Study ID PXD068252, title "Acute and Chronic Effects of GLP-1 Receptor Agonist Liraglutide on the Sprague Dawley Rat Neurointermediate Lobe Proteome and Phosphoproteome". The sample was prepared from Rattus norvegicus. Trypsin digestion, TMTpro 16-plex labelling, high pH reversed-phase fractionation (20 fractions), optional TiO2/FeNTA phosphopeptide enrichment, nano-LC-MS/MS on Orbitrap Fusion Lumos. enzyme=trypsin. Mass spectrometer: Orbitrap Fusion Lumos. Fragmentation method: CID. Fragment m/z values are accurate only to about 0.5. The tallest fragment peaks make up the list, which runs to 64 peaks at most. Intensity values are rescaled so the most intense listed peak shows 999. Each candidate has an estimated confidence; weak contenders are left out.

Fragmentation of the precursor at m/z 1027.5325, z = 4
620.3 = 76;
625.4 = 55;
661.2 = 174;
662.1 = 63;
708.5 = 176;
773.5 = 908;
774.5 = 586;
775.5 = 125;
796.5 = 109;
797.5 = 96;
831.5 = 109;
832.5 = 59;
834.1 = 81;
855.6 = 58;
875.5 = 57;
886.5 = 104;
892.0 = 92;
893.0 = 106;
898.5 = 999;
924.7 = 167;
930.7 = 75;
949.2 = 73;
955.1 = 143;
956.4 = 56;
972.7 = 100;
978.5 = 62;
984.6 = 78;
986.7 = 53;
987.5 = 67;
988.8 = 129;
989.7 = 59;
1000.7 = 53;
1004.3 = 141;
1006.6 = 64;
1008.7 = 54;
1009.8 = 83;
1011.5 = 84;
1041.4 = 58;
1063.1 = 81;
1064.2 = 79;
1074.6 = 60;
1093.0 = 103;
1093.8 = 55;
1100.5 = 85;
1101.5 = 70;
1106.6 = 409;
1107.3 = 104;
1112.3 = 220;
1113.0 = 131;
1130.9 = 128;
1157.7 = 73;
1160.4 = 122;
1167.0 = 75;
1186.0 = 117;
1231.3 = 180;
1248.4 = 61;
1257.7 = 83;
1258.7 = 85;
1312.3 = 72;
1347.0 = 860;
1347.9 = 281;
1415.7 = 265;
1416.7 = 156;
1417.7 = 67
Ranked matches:
#1 [TMTpro]-GWLLGPNN[Deamidated]YYSFASQQQK[TMTpro]PEDSTIPSTELAR (toss-up, 40%)
#2 [TMTpro]-GWLLGPN[Deamidated]NYYSFASQQQK[TMTpro]PEDSTIPSTELAR (long shot, 35%)
#3 none of these (long shot, 25%)
Neutral mass: 4106.101 Da
Identified fragments (best match): 708.5: y13++ | 773.5: y7 | 831.5: b5 | 832.5: b5 isotope | 886.5: y8 | 924.7: y14++ | 987.5: y9 | 988.8: y15++ | 1074.6: y10 | 1093.0: y26+++ | 1157.7: b8 | 1160.4: y18++ | 1347.0: b18++ | 1415.7: y13 | 1416.7: y13 isotope